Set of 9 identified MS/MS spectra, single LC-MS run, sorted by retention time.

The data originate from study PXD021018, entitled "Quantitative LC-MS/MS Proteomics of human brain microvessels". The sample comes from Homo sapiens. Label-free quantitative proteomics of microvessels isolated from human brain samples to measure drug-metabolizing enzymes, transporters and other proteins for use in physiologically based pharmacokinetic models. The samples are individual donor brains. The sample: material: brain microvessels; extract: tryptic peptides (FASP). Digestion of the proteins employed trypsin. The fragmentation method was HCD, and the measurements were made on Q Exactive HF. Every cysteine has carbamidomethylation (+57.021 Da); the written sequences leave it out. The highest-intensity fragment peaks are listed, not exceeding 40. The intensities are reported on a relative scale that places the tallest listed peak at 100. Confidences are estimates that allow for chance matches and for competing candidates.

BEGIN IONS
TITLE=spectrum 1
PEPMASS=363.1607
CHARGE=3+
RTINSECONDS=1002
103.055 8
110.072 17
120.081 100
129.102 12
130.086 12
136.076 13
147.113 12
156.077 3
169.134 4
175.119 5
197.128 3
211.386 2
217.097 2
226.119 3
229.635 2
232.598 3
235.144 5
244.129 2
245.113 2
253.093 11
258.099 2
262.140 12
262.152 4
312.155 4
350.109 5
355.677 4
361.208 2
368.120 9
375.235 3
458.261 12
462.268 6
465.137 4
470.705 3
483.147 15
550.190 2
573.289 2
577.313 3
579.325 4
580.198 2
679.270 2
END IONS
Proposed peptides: {"FDDHDPVDK": 0.99}
Share of listed intensity explained: 76% | Cleavage: one end was not made by the enzyme | Residues whose order the peaks leave open: none
Fragment ions:
| m/z | ion |
|---|---|
| 110.072 | imm(H) |
| 120.081 | imm(F) |
| 129.102 | y1-H2O |
| 130.086 | y1-NH3 |
| 147.113 | y1 |
| 169.134 | int(PV-CO) |
| 197.128 | int(PV) |
| 229.635 | y4(2+) |
| 244.129 | y2-H2O |
| 245.113 | y2-NH3 |
| 253.093 | int(DH) |
| 258.099 | b4(2+) |
| 262.140 | y2 |
| 312.155 | int(DPV) |
| 355.677 | y6(2+) |
| 361.208 | y3 |
| 368.120 | int(DDH) |
| 458.261 | y4 |
| 470.705 | y8(2+) |
| 483.147 | int(DDHD) |
| 573.289 | y5 |

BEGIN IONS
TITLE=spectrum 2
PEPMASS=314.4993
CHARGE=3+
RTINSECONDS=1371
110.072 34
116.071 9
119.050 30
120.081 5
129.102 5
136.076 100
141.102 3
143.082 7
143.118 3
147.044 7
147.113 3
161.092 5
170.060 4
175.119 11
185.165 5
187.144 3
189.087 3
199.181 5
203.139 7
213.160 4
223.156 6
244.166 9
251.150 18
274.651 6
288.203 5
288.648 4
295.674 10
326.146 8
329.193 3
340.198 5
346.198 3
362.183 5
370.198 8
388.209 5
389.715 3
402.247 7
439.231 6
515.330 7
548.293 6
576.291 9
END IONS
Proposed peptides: {"YSTHLHLA": 0.85}
Share of listed intensity explained: 56% | Cleavage: one end was not made by the enzyme | Residues whose order the peaks leave open: H4-L5, L7-A8
Fragment ions:
| m/z | ion |
|---|---|
| 110.072 | imm(H) |
| 136.076 | imm(Y) |
| 161.092 | int(ST-CO) |
| 189.087 | int(ST) |
| 203.139 | y2 |
| 223.156 | int(HL-CO) |
| 251.150 | int(HL) |
| 295.674 | y5(2+) |
| 326.146 | int(STH) |
| 340.198 | y3 |
| 346.198 | y6(2+) |
| 388.209 | int(HLH) |
| 389.715 | y7(2+) |
| 439.231 | int(STHL) |

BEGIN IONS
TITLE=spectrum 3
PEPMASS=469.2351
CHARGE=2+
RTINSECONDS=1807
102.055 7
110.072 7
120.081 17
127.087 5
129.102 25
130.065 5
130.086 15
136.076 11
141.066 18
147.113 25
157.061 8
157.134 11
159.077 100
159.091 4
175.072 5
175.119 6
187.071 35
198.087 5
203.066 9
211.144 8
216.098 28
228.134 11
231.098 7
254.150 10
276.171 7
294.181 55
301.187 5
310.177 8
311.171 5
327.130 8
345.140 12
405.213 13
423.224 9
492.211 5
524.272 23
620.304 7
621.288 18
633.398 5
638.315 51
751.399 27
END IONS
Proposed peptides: {"DAINTEFK": 0.99}
Share of listed intensity explained: 80% | Cleavage: one end was not made by the enzyme | Residues whose order the peaks leave open: D1-A2
Fragment ions:
| m/z | ion |
|---|---|
| 102.055 | imm(E) |
| 120.081 | imm(F) |
| 129.102 | y1-H2O |
| 130.086 | y1-NH3 |
| 147.113 | y1 |
| 159.077 | a2 |
| 187.071 | b2 |
| 198.087 | int(NT-H2O) |
| 216.098 | int(NT) |
| 228.134 | int(IN) |
| 231.098 | int(TE) |
| 276.171 | y2-H2O |
| 294.181 | y2 |
| 327.130 | int(NTE-H2O) |
| 345.140 | int(NTE) |
| 405.213 | y3-H2O |
| 423.224 | y3 |
| 492.211 | int(NTEF) |
| 524.272 | y4 |
| 620.304 | y5-H2O |
| 621.288 | y5-NH3 |
| 638.315 | y5 |
| 751.399 | y6 |

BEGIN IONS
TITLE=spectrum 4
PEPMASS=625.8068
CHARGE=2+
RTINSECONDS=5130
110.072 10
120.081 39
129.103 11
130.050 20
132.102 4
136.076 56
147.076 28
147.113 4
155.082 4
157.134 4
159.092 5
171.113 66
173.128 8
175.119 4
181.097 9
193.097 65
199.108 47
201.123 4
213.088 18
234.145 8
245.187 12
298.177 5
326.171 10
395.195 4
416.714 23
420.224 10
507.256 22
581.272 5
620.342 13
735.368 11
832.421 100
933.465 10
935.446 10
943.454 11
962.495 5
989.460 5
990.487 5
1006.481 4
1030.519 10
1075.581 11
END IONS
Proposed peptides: {"GYPTPDISWSK": 0.99}
Share of listed intensity explained: 73% | Cleavage: one end was not made by the enzyme | Residues whose order the peaks leave open: G1-Y2
Fragment ions:
| m/z | ion |
|---|---|
| 129.103 | y1-H2O |
| 136.076 | imm(Y) |
| 147.113 | y1 |
| 159.092 | imm(W) |
| 171.113 | int(PT-CO) |
| 173.128 | int(IS-CO) |
| 181.097 | int(PT-H2O) |
| 193.097 | a2 |
| 199.108 | int(PT) |
| 201.123 | int(IS) |
| 213.088 | int(PD) |
| 234.145 | y2 |
| 326.171 | int(PDI) |
| 416.714 | y7(2+) |
| 420.224 | y3 |
| 507.256 | y4 |
| 620.342 | y5 |
| 735.368 | y6 |
| 832.421 | y7 |
| 933.465 | y8 |
| 1030.519 | y9 |

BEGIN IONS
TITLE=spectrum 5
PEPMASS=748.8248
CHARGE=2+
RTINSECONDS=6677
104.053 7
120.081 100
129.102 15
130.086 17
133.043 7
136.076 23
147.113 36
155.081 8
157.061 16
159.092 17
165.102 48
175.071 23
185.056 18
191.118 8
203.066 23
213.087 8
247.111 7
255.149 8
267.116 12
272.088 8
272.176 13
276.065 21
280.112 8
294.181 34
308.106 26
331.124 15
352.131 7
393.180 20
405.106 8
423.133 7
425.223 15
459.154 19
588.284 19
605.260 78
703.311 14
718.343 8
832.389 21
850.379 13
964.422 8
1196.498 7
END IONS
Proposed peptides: {"FCDEINLPDMDK": 0.99}
Share of listed intensity explained: 52% | Cleavage: one end was not made by the enzyme | Residues whose order the peaks leave open: F1-C2, E4-I5, P8-D9, M10-D11
Fragment ions:
| m/z | ion |
|---|---|
| 104.053 | imm(M) |
| 120.081 | imm(F) |
| 129.102 | y1-H2O |
| 130.086 | y1-NH3 |
| 133.043 | imm(C(cam)) |
| 147.113 | y1 |
| 213.087 | int(PD) |
| 276.065 | int(CD) |
| 280.112 | a2 |
| 308.106 | b2 |
| 393.180 | y3 |
| 405.106 | int(CDE) |
| 423.133 | b3 |
| 459.154 | int(PDMD) |
| 605.260 | y5 |
| 718.343 | y6 |
| 832.389 | y7 |

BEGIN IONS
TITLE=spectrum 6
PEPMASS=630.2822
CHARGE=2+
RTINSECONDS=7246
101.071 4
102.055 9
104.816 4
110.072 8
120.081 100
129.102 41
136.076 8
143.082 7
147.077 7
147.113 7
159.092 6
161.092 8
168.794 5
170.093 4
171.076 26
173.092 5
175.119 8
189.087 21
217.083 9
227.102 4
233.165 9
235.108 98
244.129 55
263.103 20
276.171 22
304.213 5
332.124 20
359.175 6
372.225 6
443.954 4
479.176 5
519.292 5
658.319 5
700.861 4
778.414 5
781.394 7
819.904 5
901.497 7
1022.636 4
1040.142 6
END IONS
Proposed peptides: {"DFSEFDFKPQ": 0.99}
Share of listed intensity explained: 67% | Cleavage: one end was not made by the enzyme | Residues whose order the peaks leave open: D1-F2, S3-E4, F5-D6
Fragment ions:
| m/z | ion |
|---|---|
| 101.071 | imm(Q) |
| 102.055 | imm(E) |
| 120.081 | imm(F) |
| 147.077 | y1 |
| 189.087 | int(SE-CO) |
| 217.083 | int(SE) |
| 227.102 | y2-NH3 |
| 235.108 | a2 |
| 244.129 | y2 |
| 263.103 | b2 |
| 276.171 | int(FK) |
| 332.124 | b3-H2O |
| 372.225 | y3 |
| 479.176 | b4 |
| 519.292 | y4 |
| 781.394 | y6 |

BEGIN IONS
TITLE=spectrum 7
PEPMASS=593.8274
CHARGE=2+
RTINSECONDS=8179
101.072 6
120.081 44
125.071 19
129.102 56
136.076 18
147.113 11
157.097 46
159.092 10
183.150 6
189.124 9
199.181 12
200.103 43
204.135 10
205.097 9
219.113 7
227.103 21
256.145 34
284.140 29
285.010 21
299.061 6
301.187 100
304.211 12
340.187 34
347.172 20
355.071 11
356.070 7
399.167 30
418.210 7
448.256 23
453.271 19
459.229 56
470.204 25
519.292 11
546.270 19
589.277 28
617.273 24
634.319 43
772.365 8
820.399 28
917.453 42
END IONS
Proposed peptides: {"AQFAQPEILIG": 0.85}
Share of listed intensity explained: 16% | Cleavage: one end was not made by the enzyme | Residues whose order the peaks leave open: A1-Q2, P6-E7, I10-G11
Fragment ions:
| m/z | ion |
|---|---|
| 101.072 | imm(Q) |
| 120.081 | imm(F) |
| 189.124 | y2 |
| 200.103 | b2 |
| 347.172 | b3 |
| 418.210 | b4 |
| 546.270 | b5 |
| 772.365 | b7 |

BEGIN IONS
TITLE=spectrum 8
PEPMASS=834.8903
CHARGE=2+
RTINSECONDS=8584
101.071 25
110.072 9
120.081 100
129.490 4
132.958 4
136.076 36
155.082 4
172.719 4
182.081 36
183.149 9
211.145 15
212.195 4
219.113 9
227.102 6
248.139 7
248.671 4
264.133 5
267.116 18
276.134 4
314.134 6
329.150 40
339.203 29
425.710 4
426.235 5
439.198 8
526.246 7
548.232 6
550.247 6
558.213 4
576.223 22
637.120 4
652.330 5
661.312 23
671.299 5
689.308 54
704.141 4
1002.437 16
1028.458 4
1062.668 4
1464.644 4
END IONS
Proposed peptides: {"YMGSHIPESPLQFY": 0.90}
Share of listed intensity explained: 87% | Cleavage: one end was not made by the enzyme | Residues whose order the peaks leave open: Y1-H5, P7-S9, L11-Q12
Fragment ions:
| m/z | ion |
|---|---|
| 101.071 | imm(Q) |
| 110.072 | imm(H) |
| 120.081 | imm(F) |
| 136.076 | imm(Y) |
| 182.081 | y1 |
| 183.149 | int(IP-CO) |
| 211.145 | int(IP) |
| 227.102 | int(PE) |
| 248.139 | int(QF-CO) |
| 267.116 | a2 |
| 276.134 | int(QF) |
| 314.134 | int(PES) |
| 329.150 | y2 |
| 339.203 | int(PLQ) |
| 426.235 | int(SPLQ) |
| 439.198 | y3-H2O |
| 548.232 | a5 |
| 550.247 | b10(2+) |
| 558.213 | b5-H2O |
| 576.223 | b5 |
| 652.330 | int(PESPLQ) |
| 661.312 | a6 |
| 671.299 | b6-H2O |
| 689.308 | b6 |
| 1002.437 | b9 |

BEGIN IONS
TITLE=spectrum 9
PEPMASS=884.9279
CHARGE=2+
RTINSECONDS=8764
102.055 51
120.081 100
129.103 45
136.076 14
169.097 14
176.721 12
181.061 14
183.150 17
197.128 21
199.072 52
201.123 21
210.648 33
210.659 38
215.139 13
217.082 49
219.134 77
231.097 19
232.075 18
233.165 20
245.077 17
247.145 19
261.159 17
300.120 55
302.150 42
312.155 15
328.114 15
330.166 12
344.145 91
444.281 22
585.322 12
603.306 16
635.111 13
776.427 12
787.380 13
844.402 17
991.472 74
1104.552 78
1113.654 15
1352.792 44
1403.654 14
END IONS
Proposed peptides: {"KIDLDSDGFLTESELS": 0.90}
Share of listed intensity explained: 46% | Cleavage: one end was not made by the enzyme | Residues whose order the peaks leave open: K1-D5, S6-D7, E12-E14, L15-S16
Fragment ions:
| m/z | ion |
|---|---|
| 102.055 | imm(E) |
| 120.081 | imm(F) |
| 201.123 | y2-H2O |
| 219.134 | y2 |
| 330.166 | y3-H2O |
| 344.145 | int(DLD) |
| 585.322 | b5 |
| 603.306 | b11(2+) |
| 787.380 | b7 |
| 844.402 | b8 |
| 991.472 | b9 |
| 1104.552 | b10 |
| 1403.654 | b13-H2O |